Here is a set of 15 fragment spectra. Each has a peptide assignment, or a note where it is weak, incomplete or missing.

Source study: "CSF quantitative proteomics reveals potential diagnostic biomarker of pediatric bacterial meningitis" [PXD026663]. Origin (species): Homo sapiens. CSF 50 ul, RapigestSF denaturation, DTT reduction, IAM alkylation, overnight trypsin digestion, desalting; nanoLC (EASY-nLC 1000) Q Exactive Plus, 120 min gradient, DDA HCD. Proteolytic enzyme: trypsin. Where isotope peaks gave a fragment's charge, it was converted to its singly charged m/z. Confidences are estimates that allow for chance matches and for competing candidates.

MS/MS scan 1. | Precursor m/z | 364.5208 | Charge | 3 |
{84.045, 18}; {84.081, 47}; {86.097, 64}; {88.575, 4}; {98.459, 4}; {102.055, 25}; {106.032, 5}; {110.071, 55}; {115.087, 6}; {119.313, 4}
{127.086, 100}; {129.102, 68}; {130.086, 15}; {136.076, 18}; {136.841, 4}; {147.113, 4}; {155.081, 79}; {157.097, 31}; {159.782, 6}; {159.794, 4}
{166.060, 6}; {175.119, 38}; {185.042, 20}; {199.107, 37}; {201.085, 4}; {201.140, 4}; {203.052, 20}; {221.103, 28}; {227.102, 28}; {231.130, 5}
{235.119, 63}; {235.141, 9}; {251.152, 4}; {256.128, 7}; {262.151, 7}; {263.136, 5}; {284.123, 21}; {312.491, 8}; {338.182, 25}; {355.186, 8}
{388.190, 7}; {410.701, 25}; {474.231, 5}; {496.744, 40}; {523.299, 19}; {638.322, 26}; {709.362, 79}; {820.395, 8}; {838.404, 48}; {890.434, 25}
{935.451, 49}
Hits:
- VGPEADK(+57.02)YR | 0.90
Peaks accounted for: y5 = 709.362 | a2 = 129.102 | y7 = 935.451 | y6 = 838.404 | y8++ = 496.744 | y1 = 175.119 | b2 = 157.097 | y4 = 638.322 | imm E = 102.055 | y6-H2O++ = 410.701 | y2 = 338.182 | internal GPE = 284.123 | y3 = 523.299 | imm E-H2O = 84.045 | imm Y = 136.076 | y6-H2O = 820.395 | y7+++ = 312.491 | y5++ = 355.186 | y3++ = 262.151

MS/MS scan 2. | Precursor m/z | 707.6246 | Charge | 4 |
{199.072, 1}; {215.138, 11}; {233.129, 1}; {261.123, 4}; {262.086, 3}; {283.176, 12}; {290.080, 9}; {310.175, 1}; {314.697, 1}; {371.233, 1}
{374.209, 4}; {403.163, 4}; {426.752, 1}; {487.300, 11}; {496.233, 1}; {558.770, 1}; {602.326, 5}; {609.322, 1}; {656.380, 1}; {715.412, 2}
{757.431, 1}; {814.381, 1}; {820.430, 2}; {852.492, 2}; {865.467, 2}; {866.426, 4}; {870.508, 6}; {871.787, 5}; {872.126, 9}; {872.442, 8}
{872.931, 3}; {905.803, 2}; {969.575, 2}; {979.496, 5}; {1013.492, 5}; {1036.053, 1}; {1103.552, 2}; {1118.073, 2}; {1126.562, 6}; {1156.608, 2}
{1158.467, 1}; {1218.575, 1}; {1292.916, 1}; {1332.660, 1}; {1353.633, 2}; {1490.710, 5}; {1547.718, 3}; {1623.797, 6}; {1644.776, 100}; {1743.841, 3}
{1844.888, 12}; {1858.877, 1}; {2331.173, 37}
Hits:
- ITPGKPYILTVPGHLDEMQLDIQAR, carrying a sodium ion in place of a proton (+21.982 Da) at an undetermined site | 0.90
Peaks accounted for: y14 = 1644.776 | y20 = 2331.173 | internal PGK = 283.176 | y16 = 1844.888 | b2 = 215.138 | y4 = 487.300 | y23+++ 13C = 872.126 | y15++ = 872.442 | b8 = 870.508 | y17++ = 979.496 | y12 = 1490.710 | y23+++ = 871.787 | y5 = 602.326 | internal PY = 261.123 | y3 = 374.209 | y13 = 1547.718 | y15 = 1743.841 | y11 = 1353.633 | y6 = 715.412 | y9 = 1103.552 | y21+++ = 820.430 | b8-H2O = 852.492 | b8-H2O++ = 426.752 | internal PGKPYI = 656.380 | internal PY-CO = 233.129 | y14-NH3++ = 814.381 | y18++ = 1036.053 | b7 = 757.431

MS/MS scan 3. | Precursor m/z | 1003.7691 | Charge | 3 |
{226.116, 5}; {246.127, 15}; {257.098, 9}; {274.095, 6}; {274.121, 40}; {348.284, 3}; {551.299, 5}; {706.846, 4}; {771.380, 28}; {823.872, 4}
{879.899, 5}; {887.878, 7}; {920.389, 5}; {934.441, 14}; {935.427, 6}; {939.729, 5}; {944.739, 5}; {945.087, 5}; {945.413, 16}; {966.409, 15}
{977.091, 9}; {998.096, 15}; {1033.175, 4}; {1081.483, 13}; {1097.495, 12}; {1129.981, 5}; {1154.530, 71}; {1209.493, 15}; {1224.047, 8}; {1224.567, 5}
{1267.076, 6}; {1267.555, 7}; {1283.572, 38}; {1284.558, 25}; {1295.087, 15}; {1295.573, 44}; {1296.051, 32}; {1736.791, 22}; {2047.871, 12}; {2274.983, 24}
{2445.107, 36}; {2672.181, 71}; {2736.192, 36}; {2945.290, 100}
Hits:
- LC(+57.02)M(+15.99)GSGLNLC(+57.02)EPNNKEGYYGYTGAFR with a sodium ion in place of a proton (+21.982 Da) (unlocalised) | 0.40
- something unlisted | 0.60
Peaks accounted for: y24-CH4SO = 2672.181 | y10 = 1154.530 | b2 = 274.121 | y11 = 1283.572 | y21 = 2445.107 | y24 = 2736.192 | y7 = 771.380 | y19 = 2274.983 | y15 = 1736.791 | b9-NH3 = 945.413 | p-NH3+++ = 998.096 | y23++ = 1295.087 | a2 = 246.127 | y8 = 934.441 | y9 = 1097.495 | y17 = 2047.871 | y16-H2O++ = 935.427 | y5 = 551.299

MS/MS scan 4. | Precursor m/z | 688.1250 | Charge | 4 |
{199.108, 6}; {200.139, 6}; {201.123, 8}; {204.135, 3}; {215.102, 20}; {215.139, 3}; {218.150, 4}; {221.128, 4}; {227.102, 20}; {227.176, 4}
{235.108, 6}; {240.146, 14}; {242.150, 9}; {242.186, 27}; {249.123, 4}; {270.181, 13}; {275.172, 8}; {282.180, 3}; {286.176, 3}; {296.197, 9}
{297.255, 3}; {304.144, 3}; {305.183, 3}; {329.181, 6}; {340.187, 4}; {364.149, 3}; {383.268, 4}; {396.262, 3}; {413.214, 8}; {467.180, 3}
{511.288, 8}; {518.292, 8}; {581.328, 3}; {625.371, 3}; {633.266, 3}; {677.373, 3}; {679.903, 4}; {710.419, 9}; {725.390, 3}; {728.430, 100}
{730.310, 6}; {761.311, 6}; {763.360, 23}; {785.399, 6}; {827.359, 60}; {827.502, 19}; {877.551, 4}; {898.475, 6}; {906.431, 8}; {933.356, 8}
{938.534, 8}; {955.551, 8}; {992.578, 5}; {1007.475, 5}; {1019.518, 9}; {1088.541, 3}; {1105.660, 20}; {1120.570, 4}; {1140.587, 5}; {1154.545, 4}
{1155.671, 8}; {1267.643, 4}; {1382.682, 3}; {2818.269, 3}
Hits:
- VDFTLSSERDFALLSLQVPLK(+57.02)DAK | 0.25
- VDFTLSSERDFALLSLQVPLKD(+57.02)AK | 0.15
- something unlisted | 0.60
The fragments leave the site open.
Peaks accounted for for the first candidate: y6 = 728.430 | b2 = 215.102 | y7 = 827.502 | y6-H2O = 710.419 | y2-NH3 = 201.123 | y10 = 1155.671 | internal PLK(+57.02)D = 511.288 | y8 = 955.551 | y8-NH3 = 938.534 | y4 = 518.292 | y2-H2O = 200.139 | internal SLQ = 329.181 | y2 = 218.150 | y19+++ = 725.390 | internal PLK(+57.02) = 396.262 | internal DFT = 364.149

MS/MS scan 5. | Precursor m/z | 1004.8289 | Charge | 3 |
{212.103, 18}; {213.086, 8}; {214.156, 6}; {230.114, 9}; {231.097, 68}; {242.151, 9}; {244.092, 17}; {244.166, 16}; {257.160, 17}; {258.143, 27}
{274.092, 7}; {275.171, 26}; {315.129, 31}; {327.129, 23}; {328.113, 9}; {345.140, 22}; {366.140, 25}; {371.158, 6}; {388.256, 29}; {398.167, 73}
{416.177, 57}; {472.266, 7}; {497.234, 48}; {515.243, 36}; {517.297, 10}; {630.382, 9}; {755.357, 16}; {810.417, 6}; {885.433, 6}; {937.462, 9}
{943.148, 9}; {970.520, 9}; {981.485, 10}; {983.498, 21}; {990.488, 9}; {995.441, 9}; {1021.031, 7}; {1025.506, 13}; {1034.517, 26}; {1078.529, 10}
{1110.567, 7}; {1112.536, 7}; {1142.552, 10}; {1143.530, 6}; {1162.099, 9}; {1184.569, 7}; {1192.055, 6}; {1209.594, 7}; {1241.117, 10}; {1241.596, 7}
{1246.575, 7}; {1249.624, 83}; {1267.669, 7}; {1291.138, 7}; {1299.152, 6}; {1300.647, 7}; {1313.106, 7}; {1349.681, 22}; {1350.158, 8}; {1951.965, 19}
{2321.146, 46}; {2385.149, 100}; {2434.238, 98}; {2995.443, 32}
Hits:
- ADQTVLTEDEKKELENLAAM(+15.99)DLELQK with a sodium ion in place of a proton (+21.982 Da); the site is not settled | 0.90
Peaks accounted for: y20 = 2385.149 | y21-CH4SO = 2434.238 | y21++ = 1249.624 | b4-H2O = 398.167 | b4 = 416.177 | b5-H2O = 497.234 | y20-CH4SO = 2321.146 | b5 = 515.243 | b3 = 315.129 | y3 = 388.256 | y2-NH3 = 258.143 | y9 = 1034.517 | y2 = 275.171 | internal DQT-H2O = 327.129 | y23++ = 1349.681 | internal DQT = 345.140 | p-CH4SO+++ = 983.498 | internal QT-H2O = 212.103 | internal DQ = 244.092 | y2-H2O = 257.160 | b13++ = 755.357 | b18++ = 1025.506 | y4 = 517.297 | y21-NH3++ = 1241.117 | y19++ = 1142.552 | b17-NH3++ = 981.485 | y9-CH4SO = 970.520 | internal QT = 230.114 | y5 = 630.382 | b9 = 995.441 | internal LQ = 242.151 | b23++ = 1313.106 | y20-NH3++ = 1184.569 | y22++ = 1299.152 | b21++ = 1192.055 | internal LQ-CO = 214.156

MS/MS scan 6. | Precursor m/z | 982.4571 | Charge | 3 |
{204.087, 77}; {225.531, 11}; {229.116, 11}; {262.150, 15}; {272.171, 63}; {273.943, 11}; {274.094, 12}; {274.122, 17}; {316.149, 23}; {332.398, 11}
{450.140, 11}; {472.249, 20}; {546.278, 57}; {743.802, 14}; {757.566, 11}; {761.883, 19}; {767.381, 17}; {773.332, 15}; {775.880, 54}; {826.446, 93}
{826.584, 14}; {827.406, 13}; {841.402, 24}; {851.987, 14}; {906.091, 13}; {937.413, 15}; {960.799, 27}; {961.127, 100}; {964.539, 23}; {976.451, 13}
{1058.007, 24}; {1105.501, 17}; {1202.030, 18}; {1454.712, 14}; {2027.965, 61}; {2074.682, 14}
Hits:
- IDSLLENDRQQTHMLDVM(+15.99)QDHFSR picked at isotope +1 | 0.80
- IDSLLENDRQQTHMLDVM(+15.99)Q(+0.98)DHFSR | 0.05
- something unlisted | 0.15
The 1 Da shift has two readings: isotope or deamidation.
Peaks accounted for for the first candidate: p-CH4SO+++ 13C = 961.127 | y4 = 546.278 | b13++ = 775.880 | p-CH4SO+++ = 960.799 | b14++ = 841.402 | b3 = 316.149 | y19++ = 1202.030 | y2 = 262.150 | y22+++ = 906.091 | p-NH3+++ = 976.451 | b2 = 229.116

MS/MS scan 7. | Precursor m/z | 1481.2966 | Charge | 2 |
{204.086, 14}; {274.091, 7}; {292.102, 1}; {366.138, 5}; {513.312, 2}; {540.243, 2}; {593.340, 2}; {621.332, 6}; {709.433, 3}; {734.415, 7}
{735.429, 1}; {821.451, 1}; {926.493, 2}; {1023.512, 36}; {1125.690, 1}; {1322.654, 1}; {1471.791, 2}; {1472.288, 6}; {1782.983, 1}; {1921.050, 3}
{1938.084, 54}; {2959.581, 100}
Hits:
- LQELHLSSN(+0.98)GLESLSPEFLRPVPQLR picked at isotope +1 | 0.90
Peaks accounted for: y17 = 1938.084 | b9 = 1023.512 | b6 = 734.415 | p-NH3++ = 1472.288 | b5 = 621.332 | y6 = 709.433 | y17-NH3 = 1921.050 | a5 = 593.340 | p-H2O++ = 1471.791 | y4 = 513.312 | b7 = 821.451 | y9 = 1125.690 | b12 = 1322.654

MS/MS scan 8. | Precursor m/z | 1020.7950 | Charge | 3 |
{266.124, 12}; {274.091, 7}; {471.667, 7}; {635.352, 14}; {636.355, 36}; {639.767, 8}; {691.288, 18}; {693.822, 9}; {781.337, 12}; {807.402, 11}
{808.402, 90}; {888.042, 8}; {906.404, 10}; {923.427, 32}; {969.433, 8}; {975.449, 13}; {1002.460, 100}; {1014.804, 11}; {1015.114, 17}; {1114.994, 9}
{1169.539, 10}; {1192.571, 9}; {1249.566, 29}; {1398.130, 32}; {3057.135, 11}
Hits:
- HQEAQEAC(+57.02)SSQGLILHGSGMLLPC(+57.02)GSDR, carrying a sodium ion in place of a proton (+21.982 Da) at an undetermined site | 0.40
- something unlisted | 0.60
Peaks accounted for: y26++ = 1398.130 | y12 = 1249.566 | y6 = 691.288 | p-NH3+++ = 1015.114 | b2 = 266.124 | b14++ = 781.337 | b16++ = 906.404 | y13++ = 693.822 | b18-H2O++ = 969.433

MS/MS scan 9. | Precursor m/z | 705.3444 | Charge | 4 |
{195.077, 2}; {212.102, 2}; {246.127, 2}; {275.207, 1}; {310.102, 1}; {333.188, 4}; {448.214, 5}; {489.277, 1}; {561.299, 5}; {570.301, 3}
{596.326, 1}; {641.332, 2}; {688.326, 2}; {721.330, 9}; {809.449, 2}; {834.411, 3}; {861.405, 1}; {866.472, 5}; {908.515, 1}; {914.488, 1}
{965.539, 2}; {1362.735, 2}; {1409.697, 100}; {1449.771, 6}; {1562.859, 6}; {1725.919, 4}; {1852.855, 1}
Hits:
- NPDPWAK(+57.02)NLNEKDYELLC(+57.02)LDGTR | 0.10
- NPDPWAKNLNEK(+57.02)DYELLC(+57.02)LDGTR | 0.10
- NPDPWAKNLNEKDYE(+57.02)LLC(+57.02)LDGTR | 0.05
- NPDPWAKNLNE(+57.02)KDYELLC(+57.02)LDGTR | 0.05
- something unlisted | 0.70
The fragments leave the site open.
Peaks accounted for for the first candidate: y6 = 721.330 | y5 = 561.299 | y4 = 448.214 | y3 = 333.188 | y7 = 834.411 | b2-NH3 = 195.077 | b2 = 212.102 | b3-NH3 = 310.102

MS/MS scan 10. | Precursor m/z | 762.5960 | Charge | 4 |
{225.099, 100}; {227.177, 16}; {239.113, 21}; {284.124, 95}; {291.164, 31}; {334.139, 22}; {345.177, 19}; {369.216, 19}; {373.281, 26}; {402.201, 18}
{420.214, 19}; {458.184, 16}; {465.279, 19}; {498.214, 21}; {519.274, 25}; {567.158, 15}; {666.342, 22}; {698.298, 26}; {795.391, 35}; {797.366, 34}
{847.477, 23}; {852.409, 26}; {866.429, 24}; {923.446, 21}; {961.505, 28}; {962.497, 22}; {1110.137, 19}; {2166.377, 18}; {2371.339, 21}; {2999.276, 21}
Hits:
- SHC(+57.02)IAEVENDEM(+15.99)PADLPSLAADFVE(+57.02)SK | 0.15
- SHC(+57.02)IAEVENDEM(+15.99)PADLPSLAADFVESK(+57.02) | 0.10
- something unlisted | 0.75
The fragments leave the site open.
Peaks accounted for for the first candidate: b2 = 225.099 | internal PAD = 284.124 | b7 = 797.366 | b6 = 698.298 | y7 = 852.409 | y4 = 519.274 | y5 = 666.342 | internal ADF = 334.139 | y8 = 923.446 | b4 = 498.214 | y3 = 420.214 | internal PSLA = 369.216 | y3-H2O = 402.201

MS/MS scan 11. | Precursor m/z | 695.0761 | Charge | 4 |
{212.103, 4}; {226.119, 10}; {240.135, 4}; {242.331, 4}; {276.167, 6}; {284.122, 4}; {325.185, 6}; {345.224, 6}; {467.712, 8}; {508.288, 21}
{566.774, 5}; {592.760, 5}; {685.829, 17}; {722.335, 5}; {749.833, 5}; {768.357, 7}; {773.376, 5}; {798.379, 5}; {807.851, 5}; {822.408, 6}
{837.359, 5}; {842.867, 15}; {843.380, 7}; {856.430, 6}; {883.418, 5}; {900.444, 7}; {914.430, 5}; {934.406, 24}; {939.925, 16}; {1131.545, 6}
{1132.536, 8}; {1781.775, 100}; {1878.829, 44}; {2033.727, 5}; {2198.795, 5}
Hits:
- EGVQKEDIPPADLSDQVPDTESETR with a sodium ion in place of a proton (+21.982 Da); the site is not settled | 0.40
- something unlisted | 0.60
Peaks accounted for: y16 = 1781.775 | y17 = 1878.829 | y8 = 934.406 | y17++ = 939.925 | y15++ = 842.867 | y8++ = 467.712 | b7-H2O = 768.357 | y2 = 276.167 | internal QVP = 325.185 | y13++ = 749.833 | y7 = 837.359 | y6 = 722.335 | y24+++ = 883.418 | internal PAD = 284.122

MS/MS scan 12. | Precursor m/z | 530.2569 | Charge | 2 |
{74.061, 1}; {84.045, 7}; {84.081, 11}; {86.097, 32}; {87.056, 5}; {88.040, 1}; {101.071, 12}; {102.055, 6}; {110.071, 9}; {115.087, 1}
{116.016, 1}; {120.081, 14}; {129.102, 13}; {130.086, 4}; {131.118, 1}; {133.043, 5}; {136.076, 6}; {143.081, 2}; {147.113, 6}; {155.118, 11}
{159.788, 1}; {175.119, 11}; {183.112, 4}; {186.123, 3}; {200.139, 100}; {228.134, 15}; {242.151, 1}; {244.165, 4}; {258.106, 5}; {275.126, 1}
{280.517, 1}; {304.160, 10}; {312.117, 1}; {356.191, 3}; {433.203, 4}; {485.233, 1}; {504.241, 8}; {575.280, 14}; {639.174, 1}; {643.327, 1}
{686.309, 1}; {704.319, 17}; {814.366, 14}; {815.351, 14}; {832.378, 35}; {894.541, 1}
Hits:
- (+57.02)-GLQEAAEER | 0.65
- something unlisted | 0.35
Peaks accounted for: a2 = 200.139 | y7 = 832.378 | imm L/I = 86.097 | y6 = 704.319 | b2 = 228.134 | y7-NH3 = 815.351 | y5 = 575.280 | y7-H2O = 814.366 | imm Q = 101.071 | y1 = 175.119 | y2 = 304.160 | y4 = 504.241 | imm E-H2O = 84.045 | imm E = 102.055 | internal QE = 258.106 | a1 = 87.056 | y3 = 433.203 | b3 = 356.191 | internal AA = 143.081 | y6-H2O = 686.309 | internal LQ = 242.151 | internal AA-CO = 115.087 | b4 = 485.233

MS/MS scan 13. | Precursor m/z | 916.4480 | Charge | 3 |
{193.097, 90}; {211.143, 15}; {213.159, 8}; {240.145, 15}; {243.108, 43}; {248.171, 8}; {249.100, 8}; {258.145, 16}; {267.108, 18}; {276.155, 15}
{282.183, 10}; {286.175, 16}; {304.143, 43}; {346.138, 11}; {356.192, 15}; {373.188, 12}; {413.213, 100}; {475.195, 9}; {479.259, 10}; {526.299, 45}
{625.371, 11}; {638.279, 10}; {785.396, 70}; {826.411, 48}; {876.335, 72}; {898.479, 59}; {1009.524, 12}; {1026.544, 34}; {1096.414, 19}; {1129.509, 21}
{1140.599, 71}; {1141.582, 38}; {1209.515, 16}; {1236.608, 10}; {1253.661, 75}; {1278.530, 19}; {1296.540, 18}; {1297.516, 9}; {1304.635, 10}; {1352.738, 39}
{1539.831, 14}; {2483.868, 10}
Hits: no peptide assigned

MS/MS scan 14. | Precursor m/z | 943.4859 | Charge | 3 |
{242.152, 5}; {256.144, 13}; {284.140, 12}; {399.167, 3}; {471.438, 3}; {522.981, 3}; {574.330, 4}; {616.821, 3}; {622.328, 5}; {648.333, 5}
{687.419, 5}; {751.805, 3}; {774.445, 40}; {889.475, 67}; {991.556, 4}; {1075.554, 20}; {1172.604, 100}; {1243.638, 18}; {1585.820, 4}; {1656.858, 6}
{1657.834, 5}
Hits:
- LQDGLLHITTC(+57.02)SFVAPWN(+0.98)SLSLAQR | 0.90
Peaks accounted for: y10 = 1172.604 | y8 = 889.475 | y7 = 774.445 | y9 = 1075.554 | y11 = 1243.638 | internal PW-CO = 256.144 | internal PW = 284.140 | b15 = 1656.858 | y6 = 687.419 | b2 = 242.152 | y11++ = 622.328 | y5 = 574.330 | b14 = 1585.820 | b9 = 991.556 | internal PWN(+0.98) = 399.167

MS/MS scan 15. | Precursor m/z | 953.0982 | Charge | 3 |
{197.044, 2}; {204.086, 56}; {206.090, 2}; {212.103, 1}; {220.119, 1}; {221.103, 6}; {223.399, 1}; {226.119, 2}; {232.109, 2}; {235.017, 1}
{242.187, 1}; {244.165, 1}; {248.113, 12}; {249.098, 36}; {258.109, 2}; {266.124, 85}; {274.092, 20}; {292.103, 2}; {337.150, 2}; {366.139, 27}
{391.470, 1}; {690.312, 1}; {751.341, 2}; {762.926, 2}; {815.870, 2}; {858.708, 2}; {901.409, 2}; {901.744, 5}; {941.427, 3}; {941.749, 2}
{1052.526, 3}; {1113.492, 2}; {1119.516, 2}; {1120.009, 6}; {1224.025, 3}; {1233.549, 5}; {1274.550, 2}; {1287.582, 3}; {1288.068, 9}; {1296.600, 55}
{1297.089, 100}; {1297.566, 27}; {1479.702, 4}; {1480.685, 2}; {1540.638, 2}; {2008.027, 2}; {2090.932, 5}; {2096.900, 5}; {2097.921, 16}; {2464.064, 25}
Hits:
- HQPQEFPTYVEPTNDEIC(+57.02)EAFRK + a sodium ion in place of a proton (+21.982 Da) (site open) | 0.40
- something unlisted | 0.60
Peaks accounted for: b2 = 266.124 | y21++ = 1296.600 | b2-NH3 = 249.098 | b2-H2O = 248.113 | y21-NH3++ = 1288.068 | y18++ 13C = 1120.009 | y17 = 2090.932 | y12 = 1479.702 | y8 = 1052.526 | y21-H2O++ = 1287.582 | y18++ = 1119.516 | y13++ = 815.870